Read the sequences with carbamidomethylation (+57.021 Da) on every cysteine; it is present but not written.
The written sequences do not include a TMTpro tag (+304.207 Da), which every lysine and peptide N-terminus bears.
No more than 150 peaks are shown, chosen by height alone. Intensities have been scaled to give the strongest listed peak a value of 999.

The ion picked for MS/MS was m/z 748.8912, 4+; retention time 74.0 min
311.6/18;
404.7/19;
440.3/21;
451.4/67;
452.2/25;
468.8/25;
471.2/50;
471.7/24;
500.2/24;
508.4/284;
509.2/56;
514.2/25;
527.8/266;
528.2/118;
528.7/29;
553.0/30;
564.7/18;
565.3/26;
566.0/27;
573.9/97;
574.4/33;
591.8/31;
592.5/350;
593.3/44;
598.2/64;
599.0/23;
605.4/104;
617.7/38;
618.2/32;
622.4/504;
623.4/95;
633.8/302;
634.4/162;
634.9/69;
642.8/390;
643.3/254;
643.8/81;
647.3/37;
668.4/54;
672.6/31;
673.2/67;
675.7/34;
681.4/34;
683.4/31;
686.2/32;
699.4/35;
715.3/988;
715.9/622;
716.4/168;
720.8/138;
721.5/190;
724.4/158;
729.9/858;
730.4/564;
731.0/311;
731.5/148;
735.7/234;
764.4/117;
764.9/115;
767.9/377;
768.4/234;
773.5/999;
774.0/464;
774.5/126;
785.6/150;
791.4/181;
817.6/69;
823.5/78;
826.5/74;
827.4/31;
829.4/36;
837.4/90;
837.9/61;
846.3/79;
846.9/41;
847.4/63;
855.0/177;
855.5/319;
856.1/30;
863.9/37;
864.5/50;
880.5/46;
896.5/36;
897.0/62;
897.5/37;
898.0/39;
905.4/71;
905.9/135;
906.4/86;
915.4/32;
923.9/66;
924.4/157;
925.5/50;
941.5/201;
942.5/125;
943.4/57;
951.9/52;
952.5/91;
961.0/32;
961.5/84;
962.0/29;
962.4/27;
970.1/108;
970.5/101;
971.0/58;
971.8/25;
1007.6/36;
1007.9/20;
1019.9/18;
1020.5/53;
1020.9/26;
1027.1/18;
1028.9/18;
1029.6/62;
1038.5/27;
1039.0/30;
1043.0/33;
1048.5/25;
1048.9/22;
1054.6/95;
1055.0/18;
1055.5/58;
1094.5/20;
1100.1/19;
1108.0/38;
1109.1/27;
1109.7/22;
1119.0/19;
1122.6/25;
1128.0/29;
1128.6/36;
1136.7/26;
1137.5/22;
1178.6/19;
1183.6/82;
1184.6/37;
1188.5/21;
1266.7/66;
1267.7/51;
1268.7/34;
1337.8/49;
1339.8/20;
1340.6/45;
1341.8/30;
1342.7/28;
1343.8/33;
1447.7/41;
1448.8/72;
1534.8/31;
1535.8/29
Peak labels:
451.4	y1
508.4	y2
622.4	y3
721.5	y4
573.9	y9 2+
729.9	y12 2+
773.5	y13 2+
855.0	y14 2+
905.9	y15 2+
970.1	y16 2+
668.4	b3
826.5	b5
941.5	b6
1054.6	b7
527.8	b7 2+
1183.6	b8
592.5	b8 2+
1447.7	b10
724.4	b10 2+
1534.8	b11
767.9	b11 2+
605.4	y3-NH3
1266.7	b9-H2O
924.4	b14 2+ or b6-NH3
452.2	y1 isotope
509.2	y2 isotope
623.4	y3 isotope
827.4	b5 isotope
942.5	b6 isotope
1184.6	b8 isotope
1267.7	b9-H2O isotope
1535.8	b11 isotope
Candidates:
1) EYASADIETYSPQSPLGTGVNGK (very high, 99%)
Molecular formula: C119[13C]14H208N28[15N]4O45 | Monoisotopic mass: 2991.5322 Da | Mass error: +1.2 ppm | Matched intensity: 37% | Backbone bonds with an ion: 13 of 22 | From protein: Transcription elongation factor GreA (greA, A0A291QE87) | Position in protein: 115-137 | Taxon: Streptomyces formicae | Order not fixed by the main ion series: E1-A3, S4-A5, P12-S14, P15-G19

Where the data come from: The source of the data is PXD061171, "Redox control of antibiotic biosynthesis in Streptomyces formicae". The sample was sourced from Streptomyces formicae. Sample details: material: whole-cell biomass; medium: SFM agar; time: 5 days growth. The proteins had been digested by trypsin. Precursors were fragmented using CID; instrument: Orbitrap Eclipse. Fragment m/z values are accurate only to about 0.5.